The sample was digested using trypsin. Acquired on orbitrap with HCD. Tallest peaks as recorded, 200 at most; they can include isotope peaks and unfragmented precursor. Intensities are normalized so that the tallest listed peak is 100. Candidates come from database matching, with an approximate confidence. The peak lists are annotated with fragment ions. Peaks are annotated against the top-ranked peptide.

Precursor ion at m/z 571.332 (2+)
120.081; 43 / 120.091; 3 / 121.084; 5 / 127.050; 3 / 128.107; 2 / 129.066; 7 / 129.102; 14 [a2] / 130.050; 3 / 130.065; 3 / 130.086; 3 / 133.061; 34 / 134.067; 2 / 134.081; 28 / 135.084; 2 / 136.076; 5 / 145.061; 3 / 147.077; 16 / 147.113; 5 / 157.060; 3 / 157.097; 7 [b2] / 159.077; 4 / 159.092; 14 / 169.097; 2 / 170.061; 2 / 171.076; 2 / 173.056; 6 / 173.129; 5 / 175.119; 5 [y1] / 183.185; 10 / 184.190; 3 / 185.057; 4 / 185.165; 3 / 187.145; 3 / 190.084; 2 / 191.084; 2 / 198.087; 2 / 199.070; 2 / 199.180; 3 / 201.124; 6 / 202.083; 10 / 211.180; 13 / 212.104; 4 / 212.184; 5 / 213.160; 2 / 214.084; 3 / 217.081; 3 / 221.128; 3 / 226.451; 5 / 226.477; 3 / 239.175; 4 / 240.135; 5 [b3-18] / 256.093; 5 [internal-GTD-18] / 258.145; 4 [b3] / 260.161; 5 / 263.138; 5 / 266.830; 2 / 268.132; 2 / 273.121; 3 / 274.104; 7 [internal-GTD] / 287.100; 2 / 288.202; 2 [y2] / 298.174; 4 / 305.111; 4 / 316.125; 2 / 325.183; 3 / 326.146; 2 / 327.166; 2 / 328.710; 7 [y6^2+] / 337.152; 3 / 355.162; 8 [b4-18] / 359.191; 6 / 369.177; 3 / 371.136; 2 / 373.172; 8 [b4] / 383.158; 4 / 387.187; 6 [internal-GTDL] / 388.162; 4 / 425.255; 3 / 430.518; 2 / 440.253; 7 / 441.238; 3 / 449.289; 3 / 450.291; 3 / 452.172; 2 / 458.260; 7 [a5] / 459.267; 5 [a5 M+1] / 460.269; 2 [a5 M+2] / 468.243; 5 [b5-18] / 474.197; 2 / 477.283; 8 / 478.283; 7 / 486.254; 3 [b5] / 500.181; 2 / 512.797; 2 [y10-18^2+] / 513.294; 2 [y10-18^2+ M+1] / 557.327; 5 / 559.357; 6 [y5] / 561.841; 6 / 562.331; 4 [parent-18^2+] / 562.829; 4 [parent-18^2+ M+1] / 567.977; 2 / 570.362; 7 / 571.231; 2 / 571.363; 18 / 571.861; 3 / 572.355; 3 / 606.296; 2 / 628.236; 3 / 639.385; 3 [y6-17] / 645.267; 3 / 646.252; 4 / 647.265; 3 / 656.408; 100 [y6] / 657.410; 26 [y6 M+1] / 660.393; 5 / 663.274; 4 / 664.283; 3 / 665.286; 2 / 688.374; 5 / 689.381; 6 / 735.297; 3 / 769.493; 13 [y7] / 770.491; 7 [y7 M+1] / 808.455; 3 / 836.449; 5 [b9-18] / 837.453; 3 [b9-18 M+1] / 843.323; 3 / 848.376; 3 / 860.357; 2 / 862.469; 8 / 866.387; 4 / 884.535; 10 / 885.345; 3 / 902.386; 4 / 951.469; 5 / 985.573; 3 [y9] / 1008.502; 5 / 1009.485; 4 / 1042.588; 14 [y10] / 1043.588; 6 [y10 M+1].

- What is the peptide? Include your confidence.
  VGTDLPGTLIR (99%)